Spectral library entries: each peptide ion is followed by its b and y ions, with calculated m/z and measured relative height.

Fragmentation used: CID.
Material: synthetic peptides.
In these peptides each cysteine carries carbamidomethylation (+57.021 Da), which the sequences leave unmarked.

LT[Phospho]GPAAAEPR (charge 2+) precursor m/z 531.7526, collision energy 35
- (175.119 0.110) <y1>
- (272.172 1.000) <y2>
- (295.105 0.140) <b2>
- (352.127 0.030) <b3>
- (356.193 0.100) <y7++>
- (384.704 0.220) <y8++>
- (401.214 0.470) <y3>
- (449.180 0.090) <b4>
- (472.251 0.940) <y4>
- (475.211 0.110) <y9++>
- (520.217 0.130) <b5>
- (543.289 0.320) <y5>
- (591.254 0.170) <b6>
- (614.326 0.090) <y6>
- (662.291 0.080) <b7>
- (711.378 0.170) <y7>
- (768.400 0.410) <y8>
- (791.333 0.260) <b8>
- (949.414 0.030) <y9>

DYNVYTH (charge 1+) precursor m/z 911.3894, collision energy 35
- (257.124 0.040) <y2>
- (279.098 0.020) <b2>
- (393.140 0.400) <b3>
- (420.188 0.810) <y3>
- (492.209 0.610) <b4>
- (519.256 0.290) <y4>
- (633.299 0.300) <y5>
- (655.272 0.390) <b5>
- (756.320 0.940) <b6>
- (796.362 1.000) <y6>

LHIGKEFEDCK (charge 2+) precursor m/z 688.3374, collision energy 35
- (251.150 0.770) <b2>
- (307.143 0.610) <y2>
- (339.700 0.030) <b6++>
- (364.234 0.440) <b3>
- (421.256 0.020) <b4>
- (422.170 0.110) <y3>
- (478.213 0.030) <y7++>
- (506.724 0.060) <y8++>
- (549.351 0.100) <b5>
- (551.213 0.060) <y4>
- (563.266 0.100) <y9++>
- (615.285 0.020) <b10++>
- (631.795 0.380) <y10++>
- (698.281 0.170) <y5>
- (825.462 0.080) <b7>
- (827.324 0.130) <y6>
- (954.504 0.240) <b8>
- (955.419 0.150) <y7>
- (1012.440 0.920) <y8>
- (1069.531 0.800) <b9>
- (1125.525 1.000) <y9>
- (1229.562 0.100) <b10>

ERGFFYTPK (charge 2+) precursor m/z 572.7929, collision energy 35
- (244.166 0.481) <y2>
- (286.151 0.148) <b2>
- (345.213 0.074) <y3>
- (490.241 0.111) <b4>
- (499.740 0.222) <b8++>
- (508.277 0.852) <y4>
- (637.309 0.111) <b5>
- (655.345 0.037) <y5>
- (800.373 0.185) <b6>
- (859.435 0.074) <y7>
- (901.420 1.000) <b7>

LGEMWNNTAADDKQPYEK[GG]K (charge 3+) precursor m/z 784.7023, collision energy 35
- (300.155 0.070) <b3>
- (389.251 0.080) <y2>
- (431.196 0.050) <b4>
- (518.293 0.080) <y3>
- (575.299 0.120) <y8++>
- (617.275 0.040) <b5>
- (632.812 0.090) <y9++>
- (668.331 0.090) <y10++>
- (681.357 0.030) <y4>
- (703.849 0.090) <y11++>
- (723.820 0.020) <b13++>
- (731.318 0.030) <b6>
- (754.373 0.090) <y12++>
- (778.409 0.080) <y5>
- (811.394 0.130) <y13++>
- (868.416 0.360) <y14++>
- (906.468 0.020) <y6>
- (917.907 0.010) <b16++>
- (961.456 1.000) <y15++>
- (982.428 0.030) <b17++>
- (1017.446 0.020) <b9>
- (1026.976 0.240) <y16++>
- (1034.563 0.020) <y7>
- (1088.483 0.010) <b10>
- (1091.497 0.110) <y17++>
- (1103.497 0.030) <b18++>
- (1120.008 0.120) <y18++>
- (1149.590 0.020) <y8>
- (1203.510 0.030) <b11>
- (1318.537 0.010) <b12>
- (1446.632 0.020) <b13>

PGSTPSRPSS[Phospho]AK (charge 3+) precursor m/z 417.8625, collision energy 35
- (385.148 1.000) <y3>
- (455.213 0.010) <y8++>
- (549.253 0.010) <y10++>
- (577.764 0.020) <y11++>

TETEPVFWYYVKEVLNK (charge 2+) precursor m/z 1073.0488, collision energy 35
- (332.145 0.010) <b3>
- (374.240 0.050) <y3>
- (461.188 0.030) <b4>
- (473.308 0.070) <y4>
- (602.351 0.070) <y5>
- (657.309 0.050) <b6>
- (730.446 0.140) <y6>
- (744.898 0.070) <y11++>
- (794.432 0.030) <y12++>
- (804.377 0.050) <b7>
- (829.514 0.110) <y7>
- (842.958 1.000) <y13++>
- (907.480 0.120) <y14++>
- (958.004 0.440) <y15++>
- (990.457 0.060) <b8>
- (992.578 0.240) <y8>
- (999.996 0.020) <b16++>
- (1022.525 0.010) <y16++>
- (1153.520 0.040) <b9>
- (1155.641 0.330) <y9>
- (1316.583 0.030) <b10>
- (1341.720 0.380) <y10>
- (1415.652 0.040) <b11>
- (1488.789 0.280) <y11>
- (1543.747 0.010) <b12>
- (1587.857 0.040) <y12>
- (1672.789 0.040) <b13>
- (1684.910 0.300) <y13>
- (1771.858 0.080) <b14>
- (1884.942 0.050) <b15>
- (1915.000 0.010) <y15>

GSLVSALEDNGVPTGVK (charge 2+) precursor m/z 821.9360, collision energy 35
- (303.203 0.030) <y3>
- (357.213 0.020) <b4>
- (404.250 0.010) <y4>
- (501.303 1.000) <y5>
- (515.282 0.020) <b6>
- (600.372 0.050) <y6>
- (628.366 0.050) <b7>
- (657.393 0.060) <y7>
- (693.367 0.010) <y14++>
- (757.409 0.040) <b8>
- (771.436 0.050) <y8>
- (872.436 0.020) <b9>
- (886.463 0.100) <y9>
- (986.479 0.030) <b10>
- (1015.505 0.140) <y10>
- (1043.500 0.040) <b11>
- (1128.589 0.080) <y11>
- (1142.569 0.500) <b12>
- (1199.627 0.040) <y12>
- (1286.659 0.070) <y13>
- (1340.669 0.020) <b14>
- (1496.759 0.040) <b16>

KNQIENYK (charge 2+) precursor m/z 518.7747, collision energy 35
- (243.145 0.049) <b2>
- (310.176 0.146) <y2>
- (371.204 0.049) <b3>
- (397.706 0.049) <y6++>
- (424.219 0.195) <y3>
- (445.722 0.122) <b7++>
- (454.727 0.537) <y7++>
- (484.288 0.122) <b4>
- (553.262 0.171) <y4>
- (613.330 0.098) <b5>
- (666.346 0.195) <y5>
- (727.373 0.073) <b6>
- (794.404 0.244) <y6>
- (890.437 0.342) <b7>
- (908.447 1.000) <y7>

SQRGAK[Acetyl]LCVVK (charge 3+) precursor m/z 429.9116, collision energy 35
- (147.113 0.140) <y1>
- (186.603 0.010) <b3++>
- (215.114 0.010) <b4++>
- (216.098 0.110) <b2>
- (246.181 0.120) <y2>
- (250.632 0.040) <b5++>
- (253.144 0.050) <y4++>
- (309.686 0.170) <y5++>
- (335.685 0.550) <b6++>
- (345.250 0.130) <y3>
- (372.199 0.080) <b3>
- (392.227 0.270) <b7++>
- (394.739 0.290) <y6++>
- (458.768 0.050) <y8++>
- (472.243 0.130) <b8++>
- (500.258 0.190) <b5>
- (505.280 0.750) <y4>
- (521.777 0.290) <b9++>
- (536.818 0.920) <y9++>
- (571.311 0.160) <b10++>
- (600.848 0.250) <y10++>
- (618.364 1.000) <y5>
- (670.363 0.190) <b6>
- (783.447 0.040) <b7>
- (788.470 0.120) <y6>
- (916.528 0.010) <y8>
- (1042.546 0.020) <b9>

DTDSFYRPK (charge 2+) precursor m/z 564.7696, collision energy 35
- (217.082 0.120) <b2>
- (244.166 0.150) <y2>
- (332.109 0.090) <b3>
- (355.703 0.040) <y5++>
- (399.219 0.480) <y6++>
- (400.267 0.290) <y3>
- (419.141 0.100) <b4>
- (443.190 0.020) <b7++>
- (456.732 0.350) <y7++>
- (491.717 0.040) <b8++>
- (507.256 1.000) <y8++>
- (710.398 0.540) <y5>
- (729.273 0.050) <b6>
- (797.430 0.570) <y6>
- (885.374 0.370) <b7>
- (912.457 0.410) <y7>
- (982.427 0.030) <b8>

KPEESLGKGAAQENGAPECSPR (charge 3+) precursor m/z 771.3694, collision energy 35
- (226.155 0.030) <b2>
- (272.172 0.020) <y2>
- (355.198 0.020) <b3>
- (359.204 0.020) <y3>
- (373.169 0.080) <y6++>
- (484.240 0.030) <b4>
- (499.269 0.020) <b10++>
- (519.234 0.110) <y4>
- (534.788 0.040) <b11++>
- (571.272 0.040) <b5>
- (598.817 0.040) <b12++>
- (622.770 0.020) <y11++>
- (648.277 0.030) <y5>
- (658.288 0.020) <y12++>
- (663.338 0.090) <b13++>
- (684.356 0.090) <b6>
- (693.807 0.010) <y13++>
- (720.360 0.140) <b14++>
- (722.318 0.060) <y14++>
- (741.378 0.080) <b7>
- (745.330 1.000) <y6>
- (748.871 0.050) <b15++>
- (784.389 0.130) <b16++>
- (786.365 0.020) <y15++>
- (814.876 0.090) <y16++>
- (816.367 0.120) <y7>
- (869.473 0.080) <b8>
- (871.418 0.050) <y17++>
- (873.388 0.200) <y8>
- (897.437 0.060) <b18++>
- (914.934 0.100) <y18++>
- (926.494 0.020) <b9>
- (977.452 0.030) <b19++>
- (979.455 0.210) <y19++>
- (987.431 0.220) <y9>
- (997.531 0.050) <b10>
- (1020.968 0.020) <b20++>
- (1043.977 0.280) <y20++>
- (1068.568 0.060) <b11>
- (1069.495 0.040) <b21++>
- (1092.503 0.350) <y21++>
- (1116.474 0.120) <y10>
- (1196.627 0.020) <b12>
- (1244.532 0.040) <y11>
- (1315.570 0.030) <y12>
- (1439.713 0.010) <b14>
- (1443.628 0.010) <y14>
- (1567.771 0.010) <b16>